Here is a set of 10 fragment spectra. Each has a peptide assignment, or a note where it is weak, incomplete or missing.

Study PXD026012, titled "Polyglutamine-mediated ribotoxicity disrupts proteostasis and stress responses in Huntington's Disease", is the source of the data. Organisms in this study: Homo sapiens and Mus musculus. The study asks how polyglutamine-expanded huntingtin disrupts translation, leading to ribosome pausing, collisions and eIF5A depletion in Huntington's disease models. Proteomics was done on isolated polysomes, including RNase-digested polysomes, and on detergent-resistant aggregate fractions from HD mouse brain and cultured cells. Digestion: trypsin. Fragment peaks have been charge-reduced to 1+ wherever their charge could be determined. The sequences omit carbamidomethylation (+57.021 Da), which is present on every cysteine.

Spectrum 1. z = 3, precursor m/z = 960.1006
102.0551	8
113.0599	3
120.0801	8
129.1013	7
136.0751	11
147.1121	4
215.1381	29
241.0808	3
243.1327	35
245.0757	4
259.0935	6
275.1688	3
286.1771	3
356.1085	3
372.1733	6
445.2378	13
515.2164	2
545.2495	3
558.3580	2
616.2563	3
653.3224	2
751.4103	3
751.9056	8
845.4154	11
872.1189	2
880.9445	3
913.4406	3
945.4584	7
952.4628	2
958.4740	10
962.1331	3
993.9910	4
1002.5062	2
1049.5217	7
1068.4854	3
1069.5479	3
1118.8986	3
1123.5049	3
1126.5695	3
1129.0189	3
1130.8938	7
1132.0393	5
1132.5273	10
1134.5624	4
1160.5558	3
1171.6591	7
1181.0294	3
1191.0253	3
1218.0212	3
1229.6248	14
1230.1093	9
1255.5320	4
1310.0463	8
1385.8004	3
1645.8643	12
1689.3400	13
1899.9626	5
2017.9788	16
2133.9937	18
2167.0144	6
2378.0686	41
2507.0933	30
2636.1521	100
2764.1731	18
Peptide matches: {"LEEEDEDEEDGESGCTFLVGLIQKH": 0.35}
Ions assigned:
- y23, 2636.1521
- y21, 2378.0686
- b2, 243.1327
- y22, 2507.0933
- a2, 215.1381
- y19, 2133.9937
- y15, 1645.8643
- y23-NH3++, 1310.0463
- imm. F, 120.0801
- imm. E, 102.0551
- y17++, 945.4584
- b3, 372.1733
- internal-EE, 259.0935
- y20++, 1132.0393
- y16++, 880.9445
- y20-NH3++, 1123.5049
- b5, 616.2563
- y21-NH3++, 1181.0294

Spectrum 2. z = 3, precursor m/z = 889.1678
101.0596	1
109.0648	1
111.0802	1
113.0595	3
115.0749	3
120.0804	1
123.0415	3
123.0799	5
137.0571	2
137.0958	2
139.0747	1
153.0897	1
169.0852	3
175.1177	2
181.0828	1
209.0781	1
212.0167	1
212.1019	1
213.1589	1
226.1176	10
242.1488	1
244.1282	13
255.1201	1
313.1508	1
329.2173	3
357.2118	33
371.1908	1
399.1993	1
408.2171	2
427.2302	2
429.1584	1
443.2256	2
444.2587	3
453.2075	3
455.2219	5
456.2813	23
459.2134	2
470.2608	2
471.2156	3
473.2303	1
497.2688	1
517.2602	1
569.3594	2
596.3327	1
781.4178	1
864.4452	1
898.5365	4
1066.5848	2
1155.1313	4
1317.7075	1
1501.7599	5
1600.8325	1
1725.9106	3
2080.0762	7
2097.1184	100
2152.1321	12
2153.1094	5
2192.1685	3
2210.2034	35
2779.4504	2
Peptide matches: {"(+43.01)-SLLVIPNTLAVNAAQDSTDLVAKLR": 0.35}
Ions assigned:
- y20, 2097.1184
- y21, 2210.2034
- b3, 357.2118
- b4, 456.2813
- b2, 244.1282
- b2-H2O, 226.1176
- b20, 2080.0762
- y8-NH3, 898.5365
- y22++, 1155.1313
- y21-H2O, 2192.1685
- a3, 329.2173
- b5, 569.3594
- y1, 175.1177
- internal-PN, 212.1019
- internal-PNT, 313.1508
- internal-PNTLAV, 596.3327
- internal-PNTLA, 497.2688
- internal-LV, 213.1589

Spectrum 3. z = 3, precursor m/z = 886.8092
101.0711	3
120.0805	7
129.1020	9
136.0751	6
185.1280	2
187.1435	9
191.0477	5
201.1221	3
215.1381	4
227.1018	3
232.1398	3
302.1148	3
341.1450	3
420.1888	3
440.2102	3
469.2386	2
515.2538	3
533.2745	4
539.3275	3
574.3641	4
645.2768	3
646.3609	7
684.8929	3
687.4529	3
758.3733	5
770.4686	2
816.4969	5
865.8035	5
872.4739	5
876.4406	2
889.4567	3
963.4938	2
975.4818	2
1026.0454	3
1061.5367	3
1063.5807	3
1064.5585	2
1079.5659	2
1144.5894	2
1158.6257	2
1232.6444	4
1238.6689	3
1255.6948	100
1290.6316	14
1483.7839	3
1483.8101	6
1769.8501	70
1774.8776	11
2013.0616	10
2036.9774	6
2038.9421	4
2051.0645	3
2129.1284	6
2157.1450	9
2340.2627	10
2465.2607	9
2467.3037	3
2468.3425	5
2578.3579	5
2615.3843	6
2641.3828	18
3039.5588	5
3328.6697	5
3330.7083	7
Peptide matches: {"(+43.01)-M(+15.99)KTILSNQTVDIPENVEITLKGR": 0.90}
Cleavages seen: 14 of 22
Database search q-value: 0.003
Ions assigned:
- y11, 1255.6948
- b11, 1290.6316
- y21, 2340.2627
- y18, 2013.0616
- internal-TI-CO, 187.1435
- b5, 646.3609
- y13, 1483.8101
- b1, 191.0477
- y7, 816.4969
- y22, 2468.3425
- b4, 533.2745
- y5, 574.3641
- internal-TI, 215.1381
- internal-LS, 201.1221
- b22-NH3, 2467.3037
- y19++, 1063.5807
- y6, 687.4529
- y12++, 684.8929
- b2-NH3, 302.1148
- imm. Q, 101.0711
- internal-PE, 227.1018
- y11-NH3, 1238.6689
- y2, 232.1398
- internal-PEN, 341.1450
- internal-PENV, 440.2102
- b3, 420.1888
- b8, 975.4818
- y10, 1158.6257

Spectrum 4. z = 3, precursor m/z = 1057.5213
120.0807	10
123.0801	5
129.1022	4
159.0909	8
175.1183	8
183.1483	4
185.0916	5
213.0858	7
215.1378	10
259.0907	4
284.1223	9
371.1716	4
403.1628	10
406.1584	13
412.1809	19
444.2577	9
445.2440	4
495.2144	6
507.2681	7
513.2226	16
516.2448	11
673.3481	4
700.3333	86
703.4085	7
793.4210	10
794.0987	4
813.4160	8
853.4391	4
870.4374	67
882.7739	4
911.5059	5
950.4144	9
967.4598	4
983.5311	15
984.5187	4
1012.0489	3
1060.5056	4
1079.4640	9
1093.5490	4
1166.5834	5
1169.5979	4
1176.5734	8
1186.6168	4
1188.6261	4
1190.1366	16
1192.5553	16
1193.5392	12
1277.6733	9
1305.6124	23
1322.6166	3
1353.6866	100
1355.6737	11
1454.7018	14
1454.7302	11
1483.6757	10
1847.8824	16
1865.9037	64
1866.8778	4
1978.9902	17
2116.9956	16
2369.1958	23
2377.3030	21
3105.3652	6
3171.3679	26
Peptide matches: {"EEFVQW(+31.99)VELLPDAQTPSWLGLPNNAER": 0.85}
Cleavages seen: 14 of 26
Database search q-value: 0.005
Ions assigned:
- y12, 1353.6866
- y6, 700.3333
- y8, 870.4374
- y17, 1865.9037
- internal-PDAQ, 412.1809
- y18, 1978.9902
- y17-H2O, 1847.8824
- b9, 1192.5553
- y9, 983.5311
- b3, 406.1584
- y13, 1454.7302
- imm. F, 120.0807
- b7, 950.4144
- internal-PDA, 284.1223
- b8, 1079.4640
- y1, 175.1183
- y7, 813.4160
- imm. W, 159.0909
- internal-PD, 213.0858
- internal-PS, 185.0916
- b2, 259.0907
- y10, 1169.5979
- internal-PSW, 371.1716

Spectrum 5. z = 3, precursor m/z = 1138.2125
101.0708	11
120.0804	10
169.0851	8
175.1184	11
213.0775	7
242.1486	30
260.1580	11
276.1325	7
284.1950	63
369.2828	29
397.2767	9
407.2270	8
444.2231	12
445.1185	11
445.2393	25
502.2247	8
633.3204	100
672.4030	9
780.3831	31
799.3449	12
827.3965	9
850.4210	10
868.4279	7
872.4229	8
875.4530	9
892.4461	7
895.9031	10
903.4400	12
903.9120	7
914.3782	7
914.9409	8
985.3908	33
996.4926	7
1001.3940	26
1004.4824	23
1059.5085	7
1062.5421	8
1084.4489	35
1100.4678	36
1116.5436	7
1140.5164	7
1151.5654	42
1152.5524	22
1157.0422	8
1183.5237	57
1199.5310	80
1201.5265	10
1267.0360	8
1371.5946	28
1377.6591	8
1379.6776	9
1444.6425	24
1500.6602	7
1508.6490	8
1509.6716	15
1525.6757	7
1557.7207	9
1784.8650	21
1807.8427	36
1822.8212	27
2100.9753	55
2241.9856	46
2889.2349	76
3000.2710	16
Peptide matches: unidentified

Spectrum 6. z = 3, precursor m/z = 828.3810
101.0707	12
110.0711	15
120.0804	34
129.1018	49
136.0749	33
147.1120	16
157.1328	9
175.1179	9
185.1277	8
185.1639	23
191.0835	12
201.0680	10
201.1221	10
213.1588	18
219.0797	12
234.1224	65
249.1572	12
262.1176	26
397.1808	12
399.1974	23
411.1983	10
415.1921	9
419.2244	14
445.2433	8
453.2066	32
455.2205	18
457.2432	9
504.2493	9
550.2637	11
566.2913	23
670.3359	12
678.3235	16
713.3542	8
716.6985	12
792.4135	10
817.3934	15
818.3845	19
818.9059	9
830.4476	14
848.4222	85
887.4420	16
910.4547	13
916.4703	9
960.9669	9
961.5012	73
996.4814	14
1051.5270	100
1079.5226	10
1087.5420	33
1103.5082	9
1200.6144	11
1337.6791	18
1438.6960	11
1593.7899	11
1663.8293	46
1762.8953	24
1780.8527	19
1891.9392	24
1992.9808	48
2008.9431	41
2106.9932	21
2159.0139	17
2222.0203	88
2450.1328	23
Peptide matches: {"NFDDATM(+15.99)K(+68.03)AGQCVIGLQMGTNK": 0.30}
Ions assigned:
- y20, 2222.0203
- y8, 848.4222
- y9, 961.5012
- a2, 234.1224
- y1-H2O, 129.1018
- imm. F, 120.0804
- b2, 262.1176
- y19, 2106.9932
- y1, 147.1120
- y6, 678.3235
- y4, 419.2244
- y18++, 996.4814
- y16++, 910.4547
- imm. Q, 101.0707
- y5, 550.2637
- y17++, 960.9669

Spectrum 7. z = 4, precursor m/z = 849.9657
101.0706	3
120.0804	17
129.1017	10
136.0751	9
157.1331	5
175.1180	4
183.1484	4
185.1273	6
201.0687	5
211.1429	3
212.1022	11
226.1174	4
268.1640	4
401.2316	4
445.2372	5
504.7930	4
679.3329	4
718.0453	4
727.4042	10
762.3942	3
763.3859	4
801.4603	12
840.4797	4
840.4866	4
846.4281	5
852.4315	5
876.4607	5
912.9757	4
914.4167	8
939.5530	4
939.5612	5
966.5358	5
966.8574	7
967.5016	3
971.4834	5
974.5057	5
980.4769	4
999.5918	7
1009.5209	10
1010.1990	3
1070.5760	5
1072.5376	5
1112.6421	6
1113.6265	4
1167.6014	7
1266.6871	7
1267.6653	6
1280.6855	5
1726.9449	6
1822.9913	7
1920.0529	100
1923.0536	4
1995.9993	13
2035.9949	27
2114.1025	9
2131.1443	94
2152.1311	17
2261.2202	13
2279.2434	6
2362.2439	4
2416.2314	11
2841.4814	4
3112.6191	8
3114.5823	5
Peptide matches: no confident match

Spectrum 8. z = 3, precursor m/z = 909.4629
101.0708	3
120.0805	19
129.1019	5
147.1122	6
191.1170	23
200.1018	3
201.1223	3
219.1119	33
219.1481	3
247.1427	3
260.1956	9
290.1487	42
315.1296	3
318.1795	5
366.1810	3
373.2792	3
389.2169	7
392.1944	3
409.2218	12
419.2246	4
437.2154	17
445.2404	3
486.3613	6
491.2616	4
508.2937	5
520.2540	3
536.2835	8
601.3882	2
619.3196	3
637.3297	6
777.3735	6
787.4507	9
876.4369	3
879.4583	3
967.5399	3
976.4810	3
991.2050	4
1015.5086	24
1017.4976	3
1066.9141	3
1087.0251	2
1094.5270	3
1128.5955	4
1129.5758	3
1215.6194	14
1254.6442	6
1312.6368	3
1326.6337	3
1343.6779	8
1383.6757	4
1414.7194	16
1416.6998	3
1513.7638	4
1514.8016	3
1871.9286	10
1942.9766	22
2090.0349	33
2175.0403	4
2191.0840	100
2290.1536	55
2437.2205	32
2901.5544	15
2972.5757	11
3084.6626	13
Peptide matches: no reliable match

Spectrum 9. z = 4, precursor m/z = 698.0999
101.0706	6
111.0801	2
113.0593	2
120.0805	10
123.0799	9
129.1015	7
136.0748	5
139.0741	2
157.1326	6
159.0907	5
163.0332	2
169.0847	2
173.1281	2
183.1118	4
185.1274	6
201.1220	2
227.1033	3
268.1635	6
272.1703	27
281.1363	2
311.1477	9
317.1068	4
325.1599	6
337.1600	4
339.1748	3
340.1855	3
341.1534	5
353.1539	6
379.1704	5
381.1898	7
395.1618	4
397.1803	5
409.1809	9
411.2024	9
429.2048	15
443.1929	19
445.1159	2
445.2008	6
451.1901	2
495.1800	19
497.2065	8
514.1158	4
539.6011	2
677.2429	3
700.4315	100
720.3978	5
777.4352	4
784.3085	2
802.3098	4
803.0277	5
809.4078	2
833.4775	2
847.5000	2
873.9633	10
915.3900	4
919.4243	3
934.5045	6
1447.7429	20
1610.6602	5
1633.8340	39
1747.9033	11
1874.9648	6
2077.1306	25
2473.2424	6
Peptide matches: {"GGSDPETTGIQIWSEVFTVKK(+68.03)PCGK": 0.20, "GGSDPETTGIQIWSEVFTVK(+68.03)KPCGK": 0.15}
These differ only in where the modification sits.
Ions assigned for the leading candidate:
- y13, 1633.8340
- y12, 1447.7429
- imm. F, 120.0805
- y14++, 873.9633
- y1-H2O, 129.1015
- y15, 1874.9648
- imm. Q, 101.0706
- y21, 2473.2424
- imm. W, 159.0907
- b9, 802.3098
- b4, 317.1068
- b10, 915.3900
- b22+++, 809.4078
- b9-H2O, 784.3085

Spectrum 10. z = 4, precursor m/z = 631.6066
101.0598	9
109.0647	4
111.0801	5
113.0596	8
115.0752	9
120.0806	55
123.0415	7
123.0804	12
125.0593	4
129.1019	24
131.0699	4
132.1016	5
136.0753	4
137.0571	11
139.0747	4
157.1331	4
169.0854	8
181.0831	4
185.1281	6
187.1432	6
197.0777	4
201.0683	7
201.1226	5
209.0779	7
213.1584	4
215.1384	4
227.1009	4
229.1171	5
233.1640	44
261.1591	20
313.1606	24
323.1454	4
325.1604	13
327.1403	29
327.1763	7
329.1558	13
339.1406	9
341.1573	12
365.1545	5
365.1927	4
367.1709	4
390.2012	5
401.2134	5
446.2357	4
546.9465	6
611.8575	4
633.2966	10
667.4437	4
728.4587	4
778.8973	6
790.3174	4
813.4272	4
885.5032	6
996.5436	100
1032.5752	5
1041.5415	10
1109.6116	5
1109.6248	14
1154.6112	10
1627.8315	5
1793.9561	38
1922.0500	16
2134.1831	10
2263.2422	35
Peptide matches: {"FLEVIK(+68.03)PFCVILPEIQKPER": 0.30}
Ions assigned:
- y8, 996.5436
- imm. F, 120.0806
- a2, 233.1640
- y18, 2263.2422
- b2, 261.1591
- y15, 1922.0500
- y9, 1109.6248
- y17, 2134.1831
- internal-EV, 229.1171
- b3, 390.2012
- internal-EV-CO, 201.1226
- y3, 401.2134
- y10++, 611.8575
- internal-VI, 213.1584
- internal-PE, 227.1009